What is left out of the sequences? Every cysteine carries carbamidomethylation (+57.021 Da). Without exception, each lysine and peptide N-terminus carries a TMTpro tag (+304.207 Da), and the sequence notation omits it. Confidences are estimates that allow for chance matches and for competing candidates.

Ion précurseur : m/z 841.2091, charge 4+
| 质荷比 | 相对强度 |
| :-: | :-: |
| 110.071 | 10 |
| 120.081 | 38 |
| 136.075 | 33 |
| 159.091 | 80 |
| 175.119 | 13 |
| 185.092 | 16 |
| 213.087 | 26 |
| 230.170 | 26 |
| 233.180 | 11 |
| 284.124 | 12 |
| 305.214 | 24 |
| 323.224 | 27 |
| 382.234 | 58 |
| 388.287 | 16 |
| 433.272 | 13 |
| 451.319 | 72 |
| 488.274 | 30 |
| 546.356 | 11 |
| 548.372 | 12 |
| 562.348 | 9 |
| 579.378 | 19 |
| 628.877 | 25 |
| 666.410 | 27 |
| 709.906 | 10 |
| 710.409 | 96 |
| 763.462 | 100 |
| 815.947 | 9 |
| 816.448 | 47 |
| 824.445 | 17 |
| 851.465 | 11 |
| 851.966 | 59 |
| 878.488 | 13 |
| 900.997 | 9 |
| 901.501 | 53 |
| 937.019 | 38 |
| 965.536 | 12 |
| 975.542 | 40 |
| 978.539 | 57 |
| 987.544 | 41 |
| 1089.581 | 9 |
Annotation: [(451.319, "y1"), (579.378, "y2"), (666.410, "y3"), (763.462, "y4"), (382.234, "y4²⁺"), (878.488, "y5"), (975.542, "y6"), (488.274, "y6²⁺"), (1089.581, "y7"), (433.272, "b1"), (546.356, "b2"), (824.445, "b4"), (628.877, "b5²⁺"), (710.409, "b6²⁺"), (816.448, "b8²⁺"), (851.966, "b9²⁺"), (901.501, "b10²⁺"), (937.019, "b11²⁺"), (987.544, "b12²⁺"), (562.348, "y2-NH3"), (978.539, "b12-H2O²⁺"), (185.092, "PS internal"), (213.087, "PD internal"), (284.124, "PDA internal"), (136.075, "Y immonium"), (159.091, "W immonium"), (305.214, "whole tag")]
Top hit: QLYN(deam)KYPDAVATWLNPDPSQK (0.98)
Modifications: deamidation on N4; Formula: C136[13C]21H240N30[15N]6O44; Calculated monoisotopic mass: 3360.8176 Da; Mass error: -3.1 ppm; Share of listed intensity explained: 83%; Protein: Osteopontin (SPP1, P10451); Position in protein: 31-51; Organism: Homo sapiens; Measured neutral mass: 3360.807 Da; Residues the ladder does not order: Y3-N4, P7-D8, W13-L14

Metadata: Sample origin: Homo sapiens. Protease used: trypsin. Acquisition details: instrument Orbitrap Exploris 480, fragmentation HCD.